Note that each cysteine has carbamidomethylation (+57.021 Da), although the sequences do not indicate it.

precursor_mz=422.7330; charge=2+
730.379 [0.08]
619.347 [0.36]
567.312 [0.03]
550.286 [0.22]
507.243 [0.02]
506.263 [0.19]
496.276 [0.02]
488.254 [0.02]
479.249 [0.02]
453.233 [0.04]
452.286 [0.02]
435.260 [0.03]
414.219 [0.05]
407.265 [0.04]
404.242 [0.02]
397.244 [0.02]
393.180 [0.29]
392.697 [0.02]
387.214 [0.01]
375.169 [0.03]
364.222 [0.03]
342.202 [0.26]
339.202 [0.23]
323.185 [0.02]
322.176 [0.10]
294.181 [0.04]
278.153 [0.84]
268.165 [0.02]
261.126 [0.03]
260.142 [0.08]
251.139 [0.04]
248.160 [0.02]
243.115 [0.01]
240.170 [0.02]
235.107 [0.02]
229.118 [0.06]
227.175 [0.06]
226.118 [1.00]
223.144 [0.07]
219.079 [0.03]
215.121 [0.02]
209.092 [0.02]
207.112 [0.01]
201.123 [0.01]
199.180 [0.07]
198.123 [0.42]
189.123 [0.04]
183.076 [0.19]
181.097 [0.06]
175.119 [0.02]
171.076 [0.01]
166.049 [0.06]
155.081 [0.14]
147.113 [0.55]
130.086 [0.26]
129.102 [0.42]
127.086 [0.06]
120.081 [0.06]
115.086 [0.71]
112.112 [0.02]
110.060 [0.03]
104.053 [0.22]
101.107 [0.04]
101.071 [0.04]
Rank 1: QPLLDMK (medium, 75%); or other (very low, 25%)
Identified fragments:
m/z 147.113: y1
m/z 278.153: y2
m/z 393.180: y3
m/z 506.263: y4
m/z 619.347: y5
m/z 226.118: b2
m/z 339.202: b3
m/z 452.286: b4
m/z 567.312: b5
m/z 129.102: y1-18
m/z 130.086: y1-17
m/z 260.142: y2-18
m/z 261.126: y2-17
m/z 375.169: y3-18
m/z 488.254: y4-18
m/z 209.092: b2-17
m/z 322.176: b3-17
m/z 435.260: b4-17
m/z 550.286: b5-17
m/z 101.071: a1
m/z 198.123: a2
m/z 414.219: prec-17^2
m/z 199.180: int. LL-28
m/z 201.123: int. LD-28
m/z 227.175: int. LL
m/z 229.118: int. LD
m/z 342.202: int. LLD
m/z 101.107: Imm-K
m/z 104.053: Imm-M

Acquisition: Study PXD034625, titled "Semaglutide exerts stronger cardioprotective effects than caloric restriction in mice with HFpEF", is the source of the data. This one is from Mus musculus. Sample conditions: material: blood plasma. The protein sample was treated with trypsin for digestion. Fragmentation = HCD.